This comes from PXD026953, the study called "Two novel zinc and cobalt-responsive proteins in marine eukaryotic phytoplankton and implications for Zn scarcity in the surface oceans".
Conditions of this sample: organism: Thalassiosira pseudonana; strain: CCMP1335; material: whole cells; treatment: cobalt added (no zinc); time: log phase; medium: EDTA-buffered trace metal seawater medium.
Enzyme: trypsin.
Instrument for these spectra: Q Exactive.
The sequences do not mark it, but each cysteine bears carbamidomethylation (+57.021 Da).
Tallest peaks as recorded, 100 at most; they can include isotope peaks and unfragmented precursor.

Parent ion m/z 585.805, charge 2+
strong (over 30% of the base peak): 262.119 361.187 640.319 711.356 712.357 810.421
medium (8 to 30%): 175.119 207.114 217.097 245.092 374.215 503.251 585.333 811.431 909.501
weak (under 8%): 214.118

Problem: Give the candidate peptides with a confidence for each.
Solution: FNVVAHEAQR (prob. 99%)

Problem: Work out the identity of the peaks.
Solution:
175.12,y1
214.12,int(NV)
245.09,b2-NH3
262.12,b2
361.19,b3
374.22,y3
503.25,y4
640.32,y5
711.36,y6
712.36,y6 M+1
810.42,y7
811.43,y7 M+1
909.50,y8

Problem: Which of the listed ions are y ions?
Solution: y1, y3, y4, y5, y6, y7 and y8.

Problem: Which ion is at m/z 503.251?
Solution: The peak at m/z 503.251 comes from y4, that is, the last 4 residues (EAQR), charge 1+.

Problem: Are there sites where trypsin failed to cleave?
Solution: None present.